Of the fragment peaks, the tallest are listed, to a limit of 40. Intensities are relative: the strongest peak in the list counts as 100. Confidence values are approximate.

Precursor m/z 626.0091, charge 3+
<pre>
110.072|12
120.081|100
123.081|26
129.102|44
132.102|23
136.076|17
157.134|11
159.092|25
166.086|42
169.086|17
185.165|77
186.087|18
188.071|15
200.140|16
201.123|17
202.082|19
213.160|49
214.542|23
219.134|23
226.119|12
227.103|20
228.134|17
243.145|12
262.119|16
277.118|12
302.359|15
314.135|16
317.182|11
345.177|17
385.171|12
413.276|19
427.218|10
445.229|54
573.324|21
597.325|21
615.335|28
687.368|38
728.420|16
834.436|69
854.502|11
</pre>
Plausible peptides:
* IVETTALSNIFNKPESL: toss-up, 50%
* IVETTALSNIFNKPESI: toss-up, 50%
I/L variants: identical fragment masses.
Fragment ions, assuming the first: 120.081 F immonium; 132.102 y1; 185.165 a2; 200.140 int(NI-CO); 201.123 y2-H2O; 202.082 int(SN); 213.160 b2; 219.134 y2; 227.103 int(PE); 228.134 int(NI); 243.145 int(NK); 262.119 int(FN); 314.135 int(PES); 427.218 y4-H2O; 445.229 y4; 573.324 y5; 597.325 b6-H2O; 615.335 b6; 687.368 y6; 728.420 b7; 834.436 y7

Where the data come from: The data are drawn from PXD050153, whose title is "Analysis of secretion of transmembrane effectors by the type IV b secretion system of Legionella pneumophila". organism=Legionella pneumophila. Enzymatic digestion was performed using trypsin. The instrument in this experiment was Q Exactive; ions were fragmented by HCD.